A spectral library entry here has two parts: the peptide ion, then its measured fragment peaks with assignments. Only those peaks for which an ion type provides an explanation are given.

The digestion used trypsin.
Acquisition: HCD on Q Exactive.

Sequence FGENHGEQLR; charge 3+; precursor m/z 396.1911
84.044/70 = immonium E-H2O
86.097/174 = immonium L/I
87.055/57 = immonium N
110.072/162 = immonium H
120.081/999 = immonium F
175.119/54 = y1
177.103/40 = a2
205.097/41 = b2
370.198/57 = y6++
418.705/52 = y7-NH3++
427.220/58 = y7++
511.741/47 = y9-NH3++
520.250/140 = y9++
602.327/139 = y5
How sure: 99%

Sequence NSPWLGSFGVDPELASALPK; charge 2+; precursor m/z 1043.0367
159.092/123 = immonium W
226.156/74 = y2-H2O
227.104/88 = internal PE
244.166/533 = y2
256.145/411 = internal PW-CO
281.125/91 = b3-H2O
284.140/837 = internal PW
299.136/166 = b3
340.188/120 = internal PEL
357.251/110 = y3
371.172/85 = internal SPW
397.225/364 = internal PWL
411.225/103 = internal PELA
428.291/70 = y4
454.246/105 = internal PWLG
457.220/171 = a4
468.189/147 = b4-NH3
485.215/202 = b4
515.320/192 = y5
569.294/80 = internal PELASA
570.304/89 = a5
580.291/102 = b5-H2O
581.278/103 = b5-NH3
586.360/136 = y6
598.300/176 = b5
638.297/105 = b6-NH3
699.438/84 = y7
871.417/60 = b8-H2O
925.538/999 = y9
942.501/146 = y18++
943.001/188 = y18++ 13C
1040.567/319 = y10
1139.631/120 = y11
1196.656/500 = y12
1343.727/247 = y13
1430.760/169 = y14
1487.779/599 = y15
1600.865/244 = y16
How sure: 99%